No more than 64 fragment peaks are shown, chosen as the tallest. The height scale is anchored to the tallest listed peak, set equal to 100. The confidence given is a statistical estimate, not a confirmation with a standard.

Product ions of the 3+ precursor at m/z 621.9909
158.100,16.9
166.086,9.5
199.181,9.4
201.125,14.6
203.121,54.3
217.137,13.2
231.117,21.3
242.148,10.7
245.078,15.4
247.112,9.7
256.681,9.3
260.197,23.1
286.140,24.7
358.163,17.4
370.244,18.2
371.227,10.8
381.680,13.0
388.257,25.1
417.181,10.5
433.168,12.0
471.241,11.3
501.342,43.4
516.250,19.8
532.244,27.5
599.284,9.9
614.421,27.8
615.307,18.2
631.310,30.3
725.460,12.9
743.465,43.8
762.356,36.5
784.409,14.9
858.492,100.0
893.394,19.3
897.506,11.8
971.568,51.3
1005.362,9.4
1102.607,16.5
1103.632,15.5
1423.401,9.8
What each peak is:
| m/z | ion |
|---|---|
| 203.121 | VM-28 internal |
| 231.117 | VM internal |
| 242.148 | LQ internal |
| 245.078 | DE internal |
| 247.112 | b_2 |
| 260.197 | y_2 |
| 286.140 | VDA internal |
| 358.163 | LDE internal |
| 370.244 | y_3-18 |
| 371.227 | y_3-17 |
| 388.257 | y_3 |
| 417.181 | DAVM internal |
| 471.241 | LDEL internal |
| 501.342 | y_4 |
| 532.244 | b_5 |
| 614.421 | y_5 |
| 631.310 | b_6 |
| 725.460 | y_6-18 |
| 743.465 | y_6 |
| 762.356 | b_7 |
| 858.492 | y_7 |
| 893.394 | b_8 |
| 971.568 | y_8 |
| 1102.607 | y_9 |
Leading candidate: M[Oxidation]VVDAVMMLDELLQLK (very likely); MVVDAVM[Oxidation]MLDELLQLK (long shot)
Positional isomers that this scan does not fully resolve.
PTMs: oxidation on M1; Chemical formula: C81H142N18O25S3; Calculated monoisotopic mass: 1862.9556 Da; Precursor mass error: -2.5 ppm; Backbone bonds with an ion: 11 of 15; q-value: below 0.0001; Observed mass: 1862.951 Da

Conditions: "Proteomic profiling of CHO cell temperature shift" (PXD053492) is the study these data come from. In terms of species, the sample is from Cricetulus griseus. Conditions of this sample: strain: CHO-K1 (monoclonal antibody producing); material: cells; medium: SFM-II; treatment: temperature shift to 31 °C. Proteins were digested with trypsin. The instrument was Orbitrap Eclipse, and the fragmentation method was HCD.